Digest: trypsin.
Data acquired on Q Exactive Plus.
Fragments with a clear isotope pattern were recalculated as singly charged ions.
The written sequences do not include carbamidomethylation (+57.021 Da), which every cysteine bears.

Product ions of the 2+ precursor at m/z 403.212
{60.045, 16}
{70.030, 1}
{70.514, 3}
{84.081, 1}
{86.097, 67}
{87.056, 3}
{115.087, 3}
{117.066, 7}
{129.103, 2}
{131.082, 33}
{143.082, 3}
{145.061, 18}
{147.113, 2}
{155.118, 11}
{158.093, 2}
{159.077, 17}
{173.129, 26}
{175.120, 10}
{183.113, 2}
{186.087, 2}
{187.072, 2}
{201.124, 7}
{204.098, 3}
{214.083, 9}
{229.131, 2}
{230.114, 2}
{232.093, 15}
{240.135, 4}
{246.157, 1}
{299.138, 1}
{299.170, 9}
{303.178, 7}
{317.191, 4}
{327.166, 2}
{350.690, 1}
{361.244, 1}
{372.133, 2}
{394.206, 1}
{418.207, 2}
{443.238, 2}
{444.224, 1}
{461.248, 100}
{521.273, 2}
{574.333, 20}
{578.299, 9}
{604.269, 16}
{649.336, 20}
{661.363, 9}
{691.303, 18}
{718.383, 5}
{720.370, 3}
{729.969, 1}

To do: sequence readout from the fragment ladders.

Precursor record: m/z 403.212 | charge 2+ | neutral mass 804.409 Da.

Beginning at water plus a proton (19.018), read the y ions from the C-terminus:
y1 175.120: +156.102 = R
y2 246.157: +71.037 = A
y3 317.191: +71.034 = A
y5 461.248: +144.057 = possibly G + S
y6 574.333: +113.085 = L/I
y7 661.363: +87.030 = S
y8 718.383: +57.020 = G
Step from the final y ion to the whole peptide (MH+): 87.03 = S

Stepping through the b ions from the N-terminus, beginning from a proton (1.007):
b2 145.061: +144.054 = possibly G + S
b3 232.093: +87.032 = S

Together the steps give SGSL<144.057>AAR, with each open stretch written as its mass. L is written for L/I.

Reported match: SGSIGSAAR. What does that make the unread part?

GS weighs 144.053, for the gap of 144.057.
Whole peptide: calculated 804.409 Da, measured 804.409.

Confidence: almost certain
Peaks accounted for:
ion	m/z
a1	60.045
imm(L/I)	86.097
AA-CO internal	115.087
a2	117.066
SA-CO internal	131.082
AA internal	143.082
b2	145.061
y1-NH3	158.093
SA internal	159.077
SI-CO internal	173.129
y1	175.120
SI-H2O internal	183.113
SI internal	201.124
a3	204.098
b3-H2O	214.083
y2-NH3	229.131
SAA internal	230.114
b3	232.093
y2	246.157
y3	317.191
b4-H2O	327.166
y8-H2O²⁺	350.690
precursor-H2O²⁺	394.206
y5-H2O	443.238
y5-NH3	444.224
y5	461.248
y6	574.333
y7	661.363
y8	718.383